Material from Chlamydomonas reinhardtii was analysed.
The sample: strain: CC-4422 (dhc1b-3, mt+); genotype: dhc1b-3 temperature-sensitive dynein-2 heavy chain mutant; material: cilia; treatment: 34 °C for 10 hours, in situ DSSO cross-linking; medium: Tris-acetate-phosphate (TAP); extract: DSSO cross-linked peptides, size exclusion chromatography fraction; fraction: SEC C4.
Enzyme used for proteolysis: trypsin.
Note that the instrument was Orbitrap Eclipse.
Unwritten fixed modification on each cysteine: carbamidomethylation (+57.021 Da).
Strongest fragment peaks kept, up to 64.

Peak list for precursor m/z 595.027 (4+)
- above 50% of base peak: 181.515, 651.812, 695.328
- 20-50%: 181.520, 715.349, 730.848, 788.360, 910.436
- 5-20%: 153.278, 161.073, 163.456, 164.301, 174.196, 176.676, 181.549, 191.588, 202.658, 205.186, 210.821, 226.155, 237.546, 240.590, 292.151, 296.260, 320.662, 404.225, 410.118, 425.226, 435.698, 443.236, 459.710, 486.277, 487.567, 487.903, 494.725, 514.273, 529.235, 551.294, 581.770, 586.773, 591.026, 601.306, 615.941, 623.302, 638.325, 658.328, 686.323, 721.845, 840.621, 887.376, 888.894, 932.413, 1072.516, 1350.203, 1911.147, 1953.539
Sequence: RGGATASGGSDASGPTHGNTSFAASR
Confidence: confident, 99%
PTMs: none
Formula: C94H149N35O38
Calculated mass: 2376.0803 Da
Explained intensity: 57%
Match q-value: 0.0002
Precursor neutral mass: 2376.079 Da
Stretches of unproven order: R1-T5, P15-H17, G18-T20, A23-R26
Peak annotations:
695.328  y14^2
651.812  y13^2
730.848  y15^2
910.436  y9
715.349  b9
788.360  y16^2
658.328  b8
601.306  b7
514.273  b6
404.225  y4
932.413  y20^2
623.302  y12^2
686.323  y14-H2O^2
443.236  b5
494.725  b12^2
888.894  y19^2
529.235  b13-H2O^2
486.277  a6
425.226  b5-H2O
320.662  b8-H2O^2
638.325  y6
487.903  y15^3 13C
292.151  b7-H2O^2
721.845  y15-H2O^2
551.294  y5
487.567  y15^3